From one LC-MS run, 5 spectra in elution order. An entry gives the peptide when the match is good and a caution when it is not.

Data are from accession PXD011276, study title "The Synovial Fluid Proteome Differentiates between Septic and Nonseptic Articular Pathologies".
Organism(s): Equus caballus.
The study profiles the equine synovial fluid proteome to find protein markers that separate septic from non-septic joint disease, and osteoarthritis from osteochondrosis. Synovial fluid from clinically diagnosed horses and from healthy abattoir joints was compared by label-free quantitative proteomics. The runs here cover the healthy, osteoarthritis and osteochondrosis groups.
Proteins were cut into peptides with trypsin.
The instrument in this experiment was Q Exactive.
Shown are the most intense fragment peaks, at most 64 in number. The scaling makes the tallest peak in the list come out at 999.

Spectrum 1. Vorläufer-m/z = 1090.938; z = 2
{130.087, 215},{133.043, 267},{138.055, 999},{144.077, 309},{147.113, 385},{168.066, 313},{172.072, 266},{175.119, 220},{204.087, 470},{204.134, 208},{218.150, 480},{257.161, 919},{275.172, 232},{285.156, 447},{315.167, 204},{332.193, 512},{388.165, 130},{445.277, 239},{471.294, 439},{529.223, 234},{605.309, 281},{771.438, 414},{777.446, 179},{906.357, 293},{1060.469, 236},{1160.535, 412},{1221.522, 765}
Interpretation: (cam)-NLDEC(cam)C(cam)HSEDSTAC(cam)LNAK
Confidence in the match: 40%
Matched peaks:
{130.087, 215} y1-17,{133.043, 267} immonium C(cam),{138.055, 999} none,{144.077, 309} a1,{147.113, 385} y1,{168.066, 313} none,{172.072, 266} b1,{175.119, 220} none,{204.087, 470} none,{204.134, 208} none,{218.150, 480} y2,{257.161, 919} a2,{275.172, 232} none,{285.156, 447} b2,{315.167, 204} y3-17,{332.193, 512} y3,{388.165, 130} internal-C(cam)LN,{445.277, 239} y4,{471.294, 439} none,{529.223, 234} b4,{605.309, 281} y5,{771.438, 414} none,{777.446, 179} none,{906.357, 293} none,{1060.469, 236} none,{1160.535, 412} none,{1221.522, 765} none

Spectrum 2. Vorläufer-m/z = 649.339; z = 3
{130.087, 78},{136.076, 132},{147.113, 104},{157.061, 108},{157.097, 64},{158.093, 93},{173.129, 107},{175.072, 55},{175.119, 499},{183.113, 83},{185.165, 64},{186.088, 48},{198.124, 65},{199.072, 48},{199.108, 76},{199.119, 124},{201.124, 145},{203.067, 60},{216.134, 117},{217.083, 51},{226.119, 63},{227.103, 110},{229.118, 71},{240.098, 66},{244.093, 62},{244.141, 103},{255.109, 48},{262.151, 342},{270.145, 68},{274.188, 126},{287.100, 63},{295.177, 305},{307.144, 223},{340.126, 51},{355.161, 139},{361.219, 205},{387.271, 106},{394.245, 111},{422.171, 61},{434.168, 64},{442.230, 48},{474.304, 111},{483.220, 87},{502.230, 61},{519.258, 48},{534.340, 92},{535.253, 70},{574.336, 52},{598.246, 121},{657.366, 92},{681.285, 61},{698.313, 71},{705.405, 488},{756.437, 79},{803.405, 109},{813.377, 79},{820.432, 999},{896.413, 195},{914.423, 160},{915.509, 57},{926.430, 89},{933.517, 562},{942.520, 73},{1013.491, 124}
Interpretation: KSPEQQDTVLN(deam)GNFIVR
Confidence in the match: 99%
Bond coverage: 12 of 16; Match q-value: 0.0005
Matched peaks:
{130.087, 78} none,{136.076, 132} none,{147.113, 104} none,{157.061, 108} none,{157.097, 64} b3(2+),{158.093, 93} y1-17,{173.129, 107} internal-TV-28,{175.072, 55} none,{175.119, 499} y1,{183.113, 83} internal-TV-18,{185.165, 64} none,{186.088, 48} none,{198.124, 65} b2-18,{199.072, 48} internal-DT-18,{199.108, 76} b2-17,{199.119, 124} none,{201.124, 145} internal-TV,{203.067, 60} none,{216.134, 117} b2,{217.083, 51} internal-DT,{226.119, 63} none,{227.103, 110} internal-PE,{229.118, 71} internal-LN(deam),{240.098, 66} none,{244.093, 62} internal-QD,{244.141, 103} none,{255.109, 48} none,{262.151, 342} none,{270.145, 68} none,{274.188, 126} y2,{287.100, 63} internal-N(deam)GN,{295.177, 305} b3-18,{307.144, 223} none,{340.126, 51} none,{355.161, 139} internal-PEQ,{361.219, 205} none,{387.271, 106} y3,{394.245, 111} none,{422.171, 61} none,{434.168, 64} internal-N(deam)GNF,{442.230, 48} b4,{474.304, 111} none,{483.220, 87} internal-PEQQ,{502.230, 61} none,{519.258, 48} none,{534.340, 92} y4,{535.253, 70} none,{574.336, 52} none,{598.246, 121} internal-PEQQD,{657.366, 92} none,{681.285, 61} none,{698.313, 71} none,{705.405, 488} y6,{756.437, 79} none,{803.405, 109} y7-17,{813.377, 79} b7,{820.432, 999} y7,{896.413, 195} b8-18,{914.423, 160} b8,{915.509, 57} none,{926.430, 89} none,{933.517, 562} y8,{942.520, 73} none,{1013.491, 124} b9

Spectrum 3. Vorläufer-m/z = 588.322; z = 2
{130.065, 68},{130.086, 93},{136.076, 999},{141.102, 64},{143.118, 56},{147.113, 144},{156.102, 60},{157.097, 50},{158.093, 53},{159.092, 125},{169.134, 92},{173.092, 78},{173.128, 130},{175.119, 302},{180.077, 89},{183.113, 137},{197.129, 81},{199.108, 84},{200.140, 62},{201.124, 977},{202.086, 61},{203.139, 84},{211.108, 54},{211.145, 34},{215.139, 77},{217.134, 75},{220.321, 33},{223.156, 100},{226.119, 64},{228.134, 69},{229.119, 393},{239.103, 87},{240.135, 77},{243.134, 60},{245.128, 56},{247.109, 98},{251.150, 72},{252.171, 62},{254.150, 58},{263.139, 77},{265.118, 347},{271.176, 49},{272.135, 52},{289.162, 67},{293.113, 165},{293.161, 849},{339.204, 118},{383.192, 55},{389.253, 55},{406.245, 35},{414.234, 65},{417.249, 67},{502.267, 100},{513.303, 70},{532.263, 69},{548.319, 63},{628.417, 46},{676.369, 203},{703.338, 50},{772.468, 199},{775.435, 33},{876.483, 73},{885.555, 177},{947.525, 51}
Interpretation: DLATVYVD(-h2o)AVK
Confidence in the match: 85%
Bond coverage: 7 of 10; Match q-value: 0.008
Matched peaks:
{130.065, 68} none,{130.086, 93} y1-17,{136.076, 999} immonium Y,{141.102, 64} none,{143.118, 56} none,{147.113, 144} y1,{156.102, 60} none,{157.097, 50} none,{158.093, 53} none,{159.092, 125} none,{169.134, 92} none,{173.092, 78} none,{173.128, 130} none,{175.119, 302} none,{180.077, 89} none,{183.113, 137} none,{197.129, 81} none,{199.108, 84} none,{200.140, 62} none,{201.124, 977} a2,{202.086, 61} none,{203.139, 84} none,{211.108, 54} b2-18,{211.145, 34} none,{215.139, 77} none,{217.134, 75} none,{220.321, 33} none,{223.156, 100} none,{226.119, 64} none,{228.134, 69} none,{229.119, 393} b2,{239.103, 87} none,{240.135, 77} none,{243.134, 60} none,{245.128, 56} none,{247.109, 98} none,{251.150, 72} none,{252.171, 62} none,{254.150, 58} none,{263.139, 77} none,{265.118, 347} none,{271.176, 49} none,{272.135, 52} none,{289.162, 67} none,{293.113, 165} none,{293.161, 849} none,{339.204, 118} none,{383.192, 55} b4-18,{389.253, 55} none,{406.245, 35} none,{414.234, 65} y4,{417.249, 67} none,{502.267, 100} none,{513.303, 70} y5,{532.263, 69} none,{548.319, 63} none,{628.417, 46} none,{676.369, 203} y6,{703.338, 50} none,{772.468, 199} none,{775.435, 33} y7,{876.483, 73} y8,{885.555, 177} none,{947.525, 51} y9

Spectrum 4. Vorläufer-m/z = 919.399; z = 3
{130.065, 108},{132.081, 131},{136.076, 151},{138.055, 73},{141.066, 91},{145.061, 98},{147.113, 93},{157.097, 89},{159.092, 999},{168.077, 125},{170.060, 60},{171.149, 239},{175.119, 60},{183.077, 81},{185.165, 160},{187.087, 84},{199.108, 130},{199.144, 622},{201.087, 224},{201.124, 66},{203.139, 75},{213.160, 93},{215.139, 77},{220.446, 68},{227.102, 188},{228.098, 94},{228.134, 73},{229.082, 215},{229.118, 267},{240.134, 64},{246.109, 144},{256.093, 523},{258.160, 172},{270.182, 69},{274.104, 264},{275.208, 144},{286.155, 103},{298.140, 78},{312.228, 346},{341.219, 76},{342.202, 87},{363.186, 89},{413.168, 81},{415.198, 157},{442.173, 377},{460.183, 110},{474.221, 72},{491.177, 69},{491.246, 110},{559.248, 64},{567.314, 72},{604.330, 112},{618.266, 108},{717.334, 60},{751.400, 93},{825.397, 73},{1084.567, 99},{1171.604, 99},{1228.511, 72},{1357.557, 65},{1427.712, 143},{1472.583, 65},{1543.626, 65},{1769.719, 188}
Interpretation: (cam)-DTWVELWPEADEC(cam)QDEEYEKK
Confidence in the match: 70%
Matched peaks:
{130.065, 108} none,{132.081, 131} none,{136.076, 151} immonium Y,{138.055, 73} none,{141.066, 91} none,{145.061, 98} a1,{147.113, 93} y1,{157.097, 89} none,{159.092, 999} immonium W,{168.077, 125} none,{170.060, 60} none,{171.149, 239} none,{175.119, 60} none,{183.077, 81} none,{185.165, 160} none,{187.087, 84} none,{199.108, 130} none,{199.144, 622} none,{201.087, 224} none,{201.124, 66} none,{203.139, 75} none,{213.160, 93} none,{215.139, 77} none,{220.446, 68} none,{227.102, 188} none,{228.098, 94} none,{228.134, 73} none,{229.082, 215} none,{229.118, 267} none,{240.134, 64} none,{246.109, 144} a2,{256.093, 523} b2-18,{258.160, 172} none,{270.182, 69} none,{274.104, 264} b2,{275.208, 144} y2,{286.155, 103} none,{298.140, 78} internal-PEA,{312.228, 346} none,{341.219, 76} none,{342.202, 87} internal-VEL,{363.186, 89} none,{413.168, 81} internal-PEAD,{415.198, 157} internal-WVE,{442.173, 377} b3-18,{460.183, 110} b3,{474.221, 72} none,{491.177, 69} none,{491.246, 110} none,{559.248, 64} b4,{567.314, 72} y4,{604.330, 112} none,{618.266, 108} none,{717.334, 60} none,{751.400, 93} none,{825.397, 73} y6,{1084.567, 99} none,{1171.604, 99} none,{1228.511, 72} y9,{1357.557, 65} y10,{1427.712, 143} none,{1472.583, 65} y11,{1543.626, 65} y12,{1769.719, 188} y14

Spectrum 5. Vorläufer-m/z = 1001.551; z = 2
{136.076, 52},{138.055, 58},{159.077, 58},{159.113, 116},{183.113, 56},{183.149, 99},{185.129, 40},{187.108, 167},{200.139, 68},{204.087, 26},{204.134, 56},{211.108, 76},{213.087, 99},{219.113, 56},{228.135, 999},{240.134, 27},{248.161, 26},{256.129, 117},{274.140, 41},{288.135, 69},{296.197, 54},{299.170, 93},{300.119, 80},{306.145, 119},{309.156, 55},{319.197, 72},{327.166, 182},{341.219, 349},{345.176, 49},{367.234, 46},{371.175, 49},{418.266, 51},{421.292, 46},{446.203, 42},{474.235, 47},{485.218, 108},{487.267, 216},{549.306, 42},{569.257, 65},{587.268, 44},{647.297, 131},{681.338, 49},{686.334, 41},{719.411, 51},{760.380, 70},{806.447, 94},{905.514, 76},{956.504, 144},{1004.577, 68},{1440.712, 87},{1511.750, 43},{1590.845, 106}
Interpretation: INLAPDSTSVVVSGLMVATK
Confidence in the match: 99%
Bond coverage: 11 of 19; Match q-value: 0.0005
Matched peaks:
{136.076, 52} none,{138.055, 58} none,{159.077, 58} none,{159.113, 116} internal-SV-28,{183.113, 56} none,{183.149, 99} none,{185.129, 40} internal-LA,{187.108, 167} internal-SV,{200.139, 68} a2,{204.087, 26} none,{204.134, 56} none,{211.108, 76} b2-17,{213.087, 99} internal-PD,{219.113, 56} none,{228.135, 999} b2,{240.134, 27} none,{248.161, 26} y2,{256.129, 117} none,{274.140, 41} none,{288.135, 69} none,{296.197, 54} none,{299.170, 93} internal-NLA,{300.119, 80} internal-PDS,{306.145, 119} none,{309.156, 55} none,{319.197, 72} y3,{327.166, 182} none,{341.219, 349} b3,{345.176, 49} none,{367.234, 46} none,{371.175, 49} none,{418.266, 51} y4,{421.292, 46} none,{446.203, 42} none,{474.235, 47} none,{485.218, 108} none,{487.267, 216} none,{549.306, 42} y5,{569.257, 65} none,{587.268, 44} internal-PDSTSV,{647.297, 131} none,{681.338, 49} none,{686.334, 41} none,{719.411, 51} y7,{760.380, 70} none,{806.447, 94} y8,{905.514, 76} y9,{956.504, 144} none,{1004.577, 68} y10,{1440.712, 87} none,{1511.750, 43} none,{1590.845, 106} y16